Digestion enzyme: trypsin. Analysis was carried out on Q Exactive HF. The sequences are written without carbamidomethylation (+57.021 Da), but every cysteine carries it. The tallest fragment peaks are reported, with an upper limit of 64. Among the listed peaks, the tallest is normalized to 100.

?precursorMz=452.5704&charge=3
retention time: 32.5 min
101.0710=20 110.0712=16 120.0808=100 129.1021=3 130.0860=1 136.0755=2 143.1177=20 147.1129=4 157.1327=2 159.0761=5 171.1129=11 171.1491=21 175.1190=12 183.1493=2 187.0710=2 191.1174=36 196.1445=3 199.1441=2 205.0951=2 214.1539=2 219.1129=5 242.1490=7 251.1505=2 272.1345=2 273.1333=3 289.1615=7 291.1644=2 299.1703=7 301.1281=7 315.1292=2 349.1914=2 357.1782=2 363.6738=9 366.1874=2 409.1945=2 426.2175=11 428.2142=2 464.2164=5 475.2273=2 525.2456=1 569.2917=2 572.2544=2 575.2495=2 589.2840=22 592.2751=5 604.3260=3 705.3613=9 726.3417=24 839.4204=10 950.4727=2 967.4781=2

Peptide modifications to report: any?
No, none.

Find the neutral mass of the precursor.
Taking the proton mass 1.00728 off the m/z and then multiplying by 3 gives 1354.689 Da.

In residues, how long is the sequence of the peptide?
Peptide length = 11 residues.

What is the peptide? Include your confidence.
AFGLQIHYHNR 0.99

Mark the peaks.
120.08 [Imm-F], 191.12 [a(2)], 726.34 [y(5)], 589.28 [y(4)], 143.12 [int(GL-CO)], 101.07 [Imm-Q], 110.07 [Imm-H], 175.12 [y(1)], 171.11 [int(GL)], 426.22 [y(3)], 839.42 [y(6)], 363.67 [y(5) 2+], 289.16 [y(2)], 299.17 [int(GLQ)], 301.13 [int(HY)], 242.15 [int(LQ)], 219.11 [b(2)], 273.13 [int(HY-CO)], 409.19 [y(3)-NH3], 967.48 [y(7)], 205.10 [int(FG)], 251.15 [int(IH)], 950.47 [y(7)-NH3], 572.25 [y(4)-NH3], 136.08 [Imm-Y], 569.29 [y(9) 2+], 272.13 [y(2)-NH3], 214.15 [int(LQ-CO)]

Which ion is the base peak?
That's Imm-F at m/z 120.0808, in other words the immonium ion of phenylalanine.

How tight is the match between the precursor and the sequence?
Calculation gives m/z 452.5704, hence an error of -0.1 ppm.